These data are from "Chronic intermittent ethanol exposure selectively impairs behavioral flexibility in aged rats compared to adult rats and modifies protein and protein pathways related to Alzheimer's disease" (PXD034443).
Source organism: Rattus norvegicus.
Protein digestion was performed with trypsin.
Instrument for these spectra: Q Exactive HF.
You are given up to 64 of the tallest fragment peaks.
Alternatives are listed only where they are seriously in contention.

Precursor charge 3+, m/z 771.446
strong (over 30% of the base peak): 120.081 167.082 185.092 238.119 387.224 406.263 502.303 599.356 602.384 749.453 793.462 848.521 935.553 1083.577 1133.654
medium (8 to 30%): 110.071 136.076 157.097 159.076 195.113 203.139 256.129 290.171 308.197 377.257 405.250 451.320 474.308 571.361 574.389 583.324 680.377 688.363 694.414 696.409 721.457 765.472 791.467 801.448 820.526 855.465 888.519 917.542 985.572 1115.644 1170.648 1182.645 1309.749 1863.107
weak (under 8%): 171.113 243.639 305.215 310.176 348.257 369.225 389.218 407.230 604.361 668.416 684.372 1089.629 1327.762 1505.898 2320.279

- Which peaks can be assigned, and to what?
  203.139,y2 +AL
290.171,y3 +S
387.224,y4 +P
694.414,y7 +PPL
791.467,y8 +P
888.519,y9 +P
985.572,y10 +P
406.263,b1 +(tmtpro)-T
602.384,b3 +PV
749.453,b4 +F
848.521,b5 +V
935.553,b6 +S
1133.654,b8 +PT
1327.762,b10 +PP
917.542,b6-H2O
1115.644,b8-H2O
1309.749,b10-H2O
574.389,a3
721.457,a4
820.526,a5
157.097,int. SP-CO
159.076,int. SA
167.082,int. SP-H2O
185.092,int. SP
195.113,int. PP
238.119,int. PSA-H2O
256.129,int. PSA
308.197,int. PPL
389.218,int. PPPP
405.250,int. PPPL
502.303,int. PPPPL
583.324,int. PPPPPP
599.356,int. PPPPPL
120.081,immonium F
305.215,intact tag

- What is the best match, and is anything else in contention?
  (tmtpro)-TPVFVSPTPPPPPPPLPSAL
Estimated confidence: 0.99

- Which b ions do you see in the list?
  b1, b3, b4, b5, b6, b8 and b10.

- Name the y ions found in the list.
  y2, y3, y4, y7, y8, y9 and y10.

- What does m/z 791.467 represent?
  The signal at m/z 791.467 corresponds to y8, namely the last 8 residues (PPPLPSAL), charge 1+.

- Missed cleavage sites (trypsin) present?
  No.